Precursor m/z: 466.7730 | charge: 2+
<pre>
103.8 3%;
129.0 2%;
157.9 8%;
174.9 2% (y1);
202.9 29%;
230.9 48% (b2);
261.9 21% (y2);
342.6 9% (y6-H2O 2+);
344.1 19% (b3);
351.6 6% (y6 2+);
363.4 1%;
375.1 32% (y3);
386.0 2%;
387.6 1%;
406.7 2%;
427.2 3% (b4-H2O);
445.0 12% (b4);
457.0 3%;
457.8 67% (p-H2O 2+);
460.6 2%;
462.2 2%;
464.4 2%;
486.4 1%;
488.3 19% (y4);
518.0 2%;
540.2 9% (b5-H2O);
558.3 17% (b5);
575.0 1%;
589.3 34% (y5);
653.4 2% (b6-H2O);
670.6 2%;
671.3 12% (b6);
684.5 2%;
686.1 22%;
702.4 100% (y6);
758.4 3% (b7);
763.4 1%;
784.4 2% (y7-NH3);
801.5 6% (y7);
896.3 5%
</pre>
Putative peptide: MVLTLLSR
Reliability: secure
Modifications: none; Theoretical neutral mass: 931.5525 Da; Share of listed intensity explained: 82%; Cleavages seen: 7 of 7; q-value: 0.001; Protein match: FwdE2: formlmethanofuran dehydrogenase, subunit E (fwdE2, K0NCV6); Protein positions: 85-92

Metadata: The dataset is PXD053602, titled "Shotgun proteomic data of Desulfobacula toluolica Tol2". This one is from Desulfobacula toluolica Tol2. Sample conditions: strain: Tol2; material: cells. The peptides result from digestion with trypsin. Instrument used: Bruker Daltonics amaZon series. Fragment m/z values are accurate only to about 0.5.